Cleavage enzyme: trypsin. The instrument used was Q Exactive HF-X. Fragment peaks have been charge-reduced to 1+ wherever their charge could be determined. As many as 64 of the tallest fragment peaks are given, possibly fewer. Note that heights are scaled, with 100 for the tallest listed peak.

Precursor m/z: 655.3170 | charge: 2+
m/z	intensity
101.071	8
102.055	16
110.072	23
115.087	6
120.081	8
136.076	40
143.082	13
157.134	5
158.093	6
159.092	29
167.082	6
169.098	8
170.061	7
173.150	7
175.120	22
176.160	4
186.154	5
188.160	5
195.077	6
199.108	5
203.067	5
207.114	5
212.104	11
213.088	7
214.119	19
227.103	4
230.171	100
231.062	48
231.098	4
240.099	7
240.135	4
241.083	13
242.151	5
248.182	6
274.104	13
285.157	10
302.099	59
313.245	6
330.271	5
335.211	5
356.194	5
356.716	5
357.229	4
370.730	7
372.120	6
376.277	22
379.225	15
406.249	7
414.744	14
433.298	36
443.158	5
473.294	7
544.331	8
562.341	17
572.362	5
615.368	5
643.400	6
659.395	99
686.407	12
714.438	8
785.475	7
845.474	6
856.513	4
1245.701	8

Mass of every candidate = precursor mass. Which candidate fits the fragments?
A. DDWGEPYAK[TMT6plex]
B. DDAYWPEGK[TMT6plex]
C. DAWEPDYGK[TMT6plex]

Option B: DDAYWPEGK[TMT6plex]. The counts of b and y ions that match are 2 for A, 7 for B and 3 for C.

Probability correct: 99%
Fragment matches:
- 102.055: immonium E
- 136.076: immonium Y
- 159.092: immonium W
- 199.108: int. PE-CO
- 203.067: a2
- 227.103: int. PE
- 230.171: intact tag
- 231.062: b2
- 274.104: a3
- 302.099: b3
- 376.277: y1
- 433.298: y2
- 544.331: y3-H2O
- 562.341: y3
- 659.395: y4
- 845.474: y5